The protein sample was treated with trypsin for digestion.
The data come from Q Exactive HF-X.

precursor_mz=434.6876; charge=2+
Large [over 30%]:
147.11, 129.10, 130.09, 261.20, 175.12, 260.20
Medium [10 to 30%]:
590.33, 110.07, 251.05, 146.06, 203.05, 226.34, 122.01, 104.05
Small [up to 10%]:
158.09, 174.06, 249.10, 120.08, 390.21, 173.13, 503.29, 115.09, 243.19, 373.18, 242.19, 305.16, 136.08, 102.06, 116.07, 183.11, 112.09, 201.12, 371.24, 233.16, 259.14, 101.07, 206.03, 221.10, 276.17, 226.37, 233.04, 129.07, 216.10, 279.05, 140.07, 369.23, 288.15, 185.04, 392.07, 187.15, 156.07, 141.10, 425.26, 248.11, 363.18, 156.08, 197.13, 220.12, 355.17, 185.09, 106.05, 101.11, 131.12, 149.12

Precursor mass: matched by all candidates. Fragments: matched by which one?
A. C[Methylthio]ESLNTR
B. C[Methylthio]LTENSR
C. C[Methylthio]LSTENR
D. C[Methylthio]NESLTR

Option A, C[Methylthio]ESLNTR. b and y ions with a match: 6 for A, 1 for B, 1 for C and 2 for D.

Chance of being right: 98%
Assignments: 102.06 (immonium E) | 112.09 (immonium R-17) | 122.01 (a1) | 158.09 (y1-17) | 175.12 (y1) | 251.05 (a2) | 259.14 (y2-17) | 276.17 (y2) | 279.05 (b2) | 373.18 (y3-17) | 390.21 (y3) | 503.29 (y4) | 590.33 (y5)